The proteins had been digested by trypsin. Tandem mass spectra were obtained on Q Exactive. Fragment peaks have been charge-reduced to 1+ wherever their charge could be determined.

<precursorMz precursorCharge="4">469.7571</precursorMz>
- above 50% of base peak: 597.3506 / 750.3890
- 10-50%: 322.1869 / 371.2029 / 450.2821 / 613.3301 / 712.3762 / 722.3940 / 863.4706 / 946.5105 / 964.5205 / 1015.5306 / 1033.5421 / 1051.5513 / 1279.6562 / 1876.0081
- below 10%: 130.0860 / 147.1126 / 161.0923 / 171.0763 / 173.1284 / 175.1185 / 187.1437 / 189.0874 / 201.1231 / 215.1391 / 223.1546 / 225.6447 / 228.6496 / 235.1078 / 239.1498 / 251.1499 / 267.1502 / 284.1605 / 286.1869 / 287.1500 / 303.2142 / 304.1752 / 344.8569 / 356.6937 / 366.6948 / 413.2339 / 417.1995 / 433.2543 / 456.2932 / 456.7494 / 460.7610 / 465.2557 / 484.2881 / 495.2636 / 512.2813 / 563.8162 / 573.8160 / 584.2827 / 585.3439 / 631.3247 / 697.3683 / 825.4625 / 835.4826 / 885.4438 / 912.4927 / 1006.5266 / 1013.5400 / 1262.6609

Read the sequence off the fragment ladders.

A precursor at m/z 469.7571 with charge 4+ means a neutral mass of 1874.999 Da.

y series, read from the C-terminus, beginning at water plus a proton (19.018):
y1 147.1126: +128.0948 = K
y2 303.2142: +156.1016 = R
y3 450.2821: +147.0679 = F
y4 597.3506: +147.0685 = F
y5 712.3762: +115.0256 = D
y6 825.4625: +113.0863 = L/I
y7 912.4927: +87.0302 = S
y8 1013.5400: +101.0473 = T
Last y ion to MH+: 862.47 = an unread stretch

b ladder from the N-terminus, baseline proton = 1.007:
b 371.2029: +370.1956 = an unread stretch
b 484.2881: +113.0852 = L/I
b 613.3301: +129.0420 = E
b 750.3890: +137.0589 = H
b 863.4706: +113.0816 = L/I
b 964.5205: +101.0499 = T
b 1051.5513: +87.0308 = S
b 1279.6562: +228.1049 = possibly D + L/I, or E + V, or M + P, or N + N (order not shown)

Reading, N- to C-terminus: (370.1956 Da)LEHLTSLDFFRK (unresolved stretches are given as masses). I and L are not distinguished.

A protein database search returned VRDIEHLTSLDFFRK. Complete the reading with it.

370.1956 Da is VRD, whose residues add up to 370.196.
Whole peptide: calculated 1875.000 Da, measured 1874.999.

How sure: 0.99
Matched peaks:
750.39: b6
597.35: y4
613.33: b5
450.28: y3
712.38: y5
1033.54: b9-H2O
863.47: b7
722.39: a6
1876.01: p
1051.55: b9
964.52: b8
1279.66: b11
946.51: b8-H2O
371.20: b3
835.48: a7
1013.54: y8
912.49: y7
484.29: b4
303.21: y2
173.13: SL-CO internal
251.15: HL internal
631.32: b11-H2O++
171.08: TS-H2O internal
147.11: y1
187.14: LT-CO internal
189.09: TS internal
825.46: y6
456.75: y7++
215.14: LT internal
456.29: a4
130.09: y1-NH3
201.12: SL internal
161.09: TS-CO internal
563.82: y9++
225.64: y3++
356.69: y5++
223.15: HL-CO internal
286.19: y2-NH3
433.25: y3-NH3
573.82: b10-H2O++
304.18: FR internal
239.15: b2-NH3
413.23: y6++
417.20: TSLD internal
366.69: b6-H2O++
465.26: p-H2O++++